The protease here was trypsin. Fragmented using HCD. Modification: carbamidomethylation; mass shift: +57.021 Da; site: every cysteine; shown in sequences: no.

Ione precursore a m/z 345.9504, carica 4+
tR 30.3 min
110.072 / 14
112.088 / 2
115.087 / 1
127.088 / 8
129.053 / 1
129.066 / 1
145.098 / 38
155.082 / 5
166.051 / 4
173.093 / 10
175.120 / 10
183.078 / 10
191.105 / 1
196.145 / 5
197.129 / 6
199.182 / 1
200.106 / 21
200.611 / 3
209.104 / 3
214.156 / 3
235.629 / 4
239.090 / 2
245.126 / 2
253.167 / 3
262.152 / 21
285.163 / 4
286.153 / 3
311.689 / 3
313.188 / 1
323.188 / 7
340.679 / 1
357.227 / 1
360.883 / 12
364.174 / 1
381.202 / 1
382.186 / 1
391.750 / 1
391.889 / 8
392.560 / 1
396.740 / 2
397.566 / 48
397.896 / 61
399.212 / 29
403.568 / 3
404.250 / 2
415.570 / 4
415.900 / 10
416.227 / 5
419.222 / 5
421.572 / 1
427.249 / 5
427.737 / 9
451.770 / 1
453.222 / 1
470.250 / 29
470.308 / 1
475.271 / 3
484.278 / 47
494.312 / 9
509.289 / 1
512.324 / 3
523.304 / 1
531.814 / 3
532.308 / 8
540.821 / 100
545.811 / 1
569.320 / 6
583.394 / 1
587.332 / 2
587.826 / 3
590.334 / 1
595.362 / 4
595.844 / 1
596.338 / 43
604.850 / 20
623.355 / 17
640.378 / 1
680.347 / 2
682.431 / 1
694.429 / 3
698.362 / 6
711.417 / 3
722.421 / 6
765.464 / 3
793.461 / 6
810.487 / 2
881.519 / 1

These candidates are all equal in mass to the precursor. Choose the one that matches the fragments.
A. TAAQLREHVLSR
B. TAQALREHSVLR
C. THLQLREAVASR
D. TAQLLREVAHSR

D
The b and y ions that match come to 7 for A, 7 for B, 4 for C and 17 for D.

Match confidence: 99%
Marked peaks: imm. H at 110.07; imm. R-17 at 112.09; a2 at 145.10; b2-18 at 155.08; b2 at 173.09; y1 at 175.12; y3-18(2+) at 191.11; int AQ at 200.11; int AH at 209.10; y4(2+) at 235.63; y2-17 at 245.13; y2 at 262.15; y5(2+) at 285.16; int RE at 286.15; int AQL at 313.19; y8(3+) at 323.19; y6-18(2+) at 340.68; y9(3+) at 360.88; y3-18 at 381.20; y3-17 at 382.19; y3 at 399.21; y10(3+) at 403.57; y7-17(2+) at 419.22; y11(3+) at 427.25; y7(2+) at 427.74; y4-17 at 453.22; y4 at 470.25; y8-18(2+) at 475.27; y8(2+) at 484.28; int LLRE at 512.32; y9-18(2+) at 531.81; y9-17(2+) at 532.31; y9(2+) at 540.82; y5 at 569.32; y10-18(2+) at 595.84; y10-17(2+) at 596.34; y10(2+) at 604.85; y6-18 at 680.35; y6 at 698.36